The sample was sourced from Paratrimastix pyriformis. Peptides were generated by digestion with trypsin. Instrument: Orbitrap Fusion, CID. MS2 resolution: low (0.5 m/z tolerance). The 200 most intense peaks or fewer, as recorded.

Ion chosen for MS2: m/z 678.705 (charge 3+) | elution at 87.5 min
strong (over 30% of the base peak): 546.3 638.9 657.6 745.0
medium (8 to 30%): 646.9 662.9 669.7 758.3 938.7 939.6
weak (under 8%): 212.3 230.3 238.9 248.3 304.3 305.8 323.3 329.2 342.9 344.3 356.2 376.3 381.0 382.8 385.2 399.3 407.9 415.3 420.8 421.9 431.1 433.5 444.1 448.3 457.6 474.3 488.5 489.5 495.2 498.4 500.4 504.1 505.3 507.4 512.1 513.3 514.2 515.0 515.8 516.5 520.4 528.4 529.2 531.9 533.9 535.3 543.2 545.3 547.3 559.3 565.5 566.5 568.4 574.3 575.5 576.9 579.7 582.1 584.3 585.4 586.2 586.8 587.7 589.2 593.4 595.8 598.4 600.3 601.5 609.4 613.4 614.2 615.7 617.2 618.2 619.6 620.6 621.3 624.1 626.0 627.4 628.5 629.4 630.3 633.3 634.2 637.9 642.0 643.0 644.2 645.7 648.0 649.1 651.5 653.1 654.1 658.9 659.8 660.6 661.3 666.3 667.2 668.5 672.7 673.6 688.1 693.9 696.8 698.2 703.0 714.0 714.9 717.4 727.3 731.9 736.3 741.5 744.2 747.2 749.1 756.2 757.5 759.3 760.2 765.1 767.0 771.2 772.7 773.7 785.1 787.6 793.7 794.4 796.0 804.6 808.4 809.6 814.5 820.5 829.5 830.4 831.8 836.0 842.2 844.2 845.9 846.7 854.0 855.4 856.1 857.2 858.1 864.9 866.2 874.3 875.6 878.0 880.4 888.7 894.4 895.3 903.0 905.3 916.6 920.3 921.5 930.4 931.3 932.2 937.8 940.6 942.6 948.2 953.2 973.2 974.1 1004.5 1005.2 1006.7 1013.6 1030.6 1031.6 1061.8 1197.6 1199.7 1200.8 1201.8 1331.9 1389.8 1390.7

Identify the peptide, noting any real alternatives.
(tmt)-NSDPDFVGVNDLK(tmt)R
Match confidence: 99%

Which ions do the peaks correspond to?
m/z 645.7: y(3)
m/z 323.3: y(3)^2
m/z 1030.6: y(7)
m/z 638.9: y(9)^2
m/z 745.0: y(11)^2
m/z 845.9: y(13)^2
m/z 546.3: b(3)
m/z 758.3: b(5)
m/z 905.3: b(6)
m/z 637.9: b(10)^2
m/z 1389.8: b(11)
m/z 547.3: b(3) 13C
m/z 759.3: b(5) 13C
m/z 1031.6: y(7) 13C
m/z 1390.7: b(11) 13C

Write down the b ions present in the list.
b3, b5, b6, b10 and b11.